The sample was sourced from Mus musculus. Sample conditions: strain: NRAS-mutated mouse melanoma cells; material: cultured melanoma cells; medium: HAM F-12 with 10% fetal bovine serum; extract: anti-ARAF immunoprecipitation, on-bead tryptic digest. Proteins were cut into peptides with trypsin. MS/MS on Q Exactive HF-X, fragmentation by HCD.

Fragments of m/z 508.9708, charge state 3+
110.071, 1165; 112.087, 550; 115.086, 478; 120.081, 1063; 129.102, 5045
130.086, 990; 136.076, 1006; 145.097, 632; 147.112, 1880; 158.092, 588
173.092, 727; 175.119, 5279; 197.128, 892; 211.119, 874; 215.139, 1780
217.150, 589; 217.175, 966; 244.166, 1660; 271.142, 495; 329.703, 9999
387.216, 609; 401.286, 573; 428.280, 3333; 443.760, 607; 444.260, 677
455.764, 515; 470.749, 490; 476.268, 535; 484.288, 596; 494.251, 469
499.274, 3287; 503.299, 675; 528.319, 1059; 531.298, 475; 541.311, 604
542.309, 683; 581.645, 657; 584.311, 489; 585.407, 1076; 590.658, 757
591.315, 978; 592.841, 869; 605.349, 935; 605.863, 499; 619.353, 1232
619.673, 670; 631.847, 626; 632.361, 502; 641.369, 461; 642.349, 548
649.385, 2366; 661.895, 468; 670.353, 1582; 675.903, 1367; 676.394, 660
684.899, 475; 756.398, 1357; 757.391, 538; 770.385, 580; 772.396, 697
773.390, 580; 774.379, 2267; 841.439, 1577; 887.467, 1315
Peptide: ARIEAENRALILR
P(correct): 0.99
Calculated monoisotopic mass: 1523.8896 Da | Error: +0.6 ppm | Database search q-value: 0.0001 | From protein: Plectin (Plec, Q9QXS1) | Protein positions: 2390-2402 | Observed mass: 1523.891 Da | Stretches of unproven order: A1-R2, N7-R8, A9-L10
Annotation:
mz,ion
112.087,Imm-R-NH3
158.092,y1-NH3
175.119,y1
211.119,b2-NH3
401.286,y3
428.280,y7^2
470.749,b8^2
484.288,y8-NH3^2
503.299,precursor-NH3^3
528.319,y9^2
541.311,b5
585.407,y5
592.841,y10^2
619.353,b11^2
649.385,y11^2
670.353,b6
675.903,b12^2